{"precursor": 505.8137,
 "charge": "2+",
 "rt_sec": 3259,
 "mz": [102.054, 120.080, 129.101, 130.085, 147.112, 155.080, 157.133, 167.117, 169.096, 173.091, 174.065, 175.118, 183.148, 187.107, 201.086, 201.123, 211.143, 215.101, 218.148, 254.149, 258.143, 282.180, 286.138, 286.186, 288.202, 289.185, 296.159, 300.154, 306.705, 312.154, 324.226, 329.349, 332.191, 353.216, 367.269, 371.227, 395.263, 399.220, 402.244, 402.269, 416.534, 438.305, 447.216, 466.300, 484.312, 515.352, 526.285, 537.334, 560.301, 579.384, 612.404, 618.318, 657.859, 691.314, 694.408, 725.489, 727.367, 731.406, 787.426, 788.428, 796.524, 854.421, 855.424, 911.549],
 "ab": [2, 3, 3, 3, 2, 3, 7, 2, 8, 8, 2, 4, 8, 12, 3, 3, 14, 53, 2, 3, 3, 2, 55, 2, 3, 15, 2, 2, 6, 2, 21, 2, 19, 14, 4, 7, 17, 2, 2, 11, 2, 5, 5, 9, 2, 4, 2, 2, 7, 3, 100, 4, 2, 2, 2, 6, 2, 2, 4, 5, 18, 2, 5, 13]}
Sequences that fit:
1. VDAIPLLAAK: confident, 99%
PTMs: none | Backbone bonds with an ion: 9 of 9 | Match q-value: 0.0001 | From protein: Nebulin (Neb, A0A571BF58)
Marked peaks: 147.112 [y1] | 218.148 [y2] | 289.185 [y3] | 402.269 [y4] | 515.352 [y5] | 612.404 [y6] | 306.705 [y6^2+] | 725.489 [y7] | 796.524 [y8] | 911.549 [y9] | 215.101 [b2] | 286.138 [b3] | 399.220 [b4] | 129.101 [y1-H2O] | 130.085 [y1-NH3] | 201.123 [y2-NH3] | 187.107 [a2] | 258.143 [a3] | 371.227 [a4] | 183.148 [int. IP-CO] | 211.143 [int. IP] | 282.180 [int. AIP] | 300.154 [int. DAI] | 324.226 [int. IPL] | 395.263 [int. AIPL] | 466.300 [int. PLLAA]

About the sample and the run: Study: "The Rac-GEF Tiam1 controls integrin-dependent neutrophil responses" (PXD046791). The sample was prepared from Mus musculus. Sample conditions: material: neutrophils; treatment: fMLP; bait GST-Rac1-G15A; extract: GST-Rac1-G15A pull-down, high-pH reversed-phase fractions. Proteolysis was carried out with trypsin. Instrument = Orbitrap Fusion Lumos; fragmentation = HCD.